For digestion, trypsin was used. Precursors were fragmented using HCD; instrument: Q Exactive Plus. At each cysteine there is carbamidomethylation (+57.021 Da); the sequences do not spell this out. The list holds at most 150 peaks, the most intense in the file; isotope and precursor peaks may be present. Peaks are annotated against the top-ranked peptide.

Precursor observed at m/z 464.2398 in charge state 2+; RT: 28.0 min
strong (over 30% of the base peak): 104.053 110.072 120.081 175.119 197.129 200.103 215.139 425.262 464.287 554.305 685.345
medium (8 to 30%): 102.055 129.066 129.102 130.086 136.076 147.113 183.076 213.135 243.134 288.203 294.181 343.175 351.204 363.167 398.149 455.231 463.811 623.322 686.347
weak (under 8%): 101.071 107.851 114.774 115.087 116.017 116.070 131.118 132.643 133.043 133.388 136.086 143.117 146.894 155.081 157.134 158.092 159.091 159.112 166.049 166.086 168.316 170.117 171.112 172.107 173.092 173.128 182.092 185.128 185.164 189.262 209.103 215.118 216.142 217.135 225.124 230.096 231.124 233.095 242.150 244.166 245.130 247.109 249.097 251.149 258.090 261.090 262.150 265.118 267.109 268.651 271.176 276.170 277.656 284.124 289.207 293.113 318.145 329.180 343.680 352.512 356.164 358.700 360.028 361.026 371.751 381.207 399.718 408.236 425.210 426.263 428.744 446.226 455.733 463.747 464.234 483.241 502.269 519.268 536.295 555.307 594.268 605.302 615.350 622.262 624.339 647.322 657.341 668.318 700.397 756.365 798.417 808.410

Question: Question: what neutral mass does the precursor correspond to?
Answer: Computed: 926.465 Da. Method: (m/z − 1.00728) × 2.

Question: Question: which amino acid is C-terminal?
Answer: R, arginine.

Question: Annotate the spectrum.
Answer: a_1 102.06, imm(M) 104.05, imm(H) 110.07, y_1-NH3 158.09, y_1 175.12, a_2 215.14, a_2 M+1 216.14, int IM-CO 217.14, b_2-H2O 225.12, int ME-CO 233.10, b_2 243.13, int IM 245.13, int EH-H2O 249.10, int HI 251.15, int ME 261.09, int EH 267.11, y_4-H2O^2+ 268.65, y_2-NH3 271.18, y_4^2+ 277.66, y_2 288.20, y_2 M+1 289.21, y_5^2+ 343.18, y_5^2+ M+1 343.68, b_3-H2O 356.16, int MEH 398.15, y_6^2+ 399.72, y_3-NH3 408.24, y_3 425.26, y_3 M+1 426.26, precursor-H2O^2+ 455.23, precursor-H2O^2+ M+1 455.73, y_4-H2O 536.30, y_4 554.31, y_4 M+1 555.31, b_5-H2O 622.26, y_5-NH3 668.32, y_5 685.35, y_5 M+1 686.35

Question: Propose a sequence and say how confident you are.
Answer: EIMEHIR, confident

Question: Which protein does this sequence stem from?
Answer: Small ribosomal subunit protein mS25 (MRPS25, P82663), residues 97 to 103.

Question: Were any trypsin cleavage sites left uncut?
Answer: None were missed.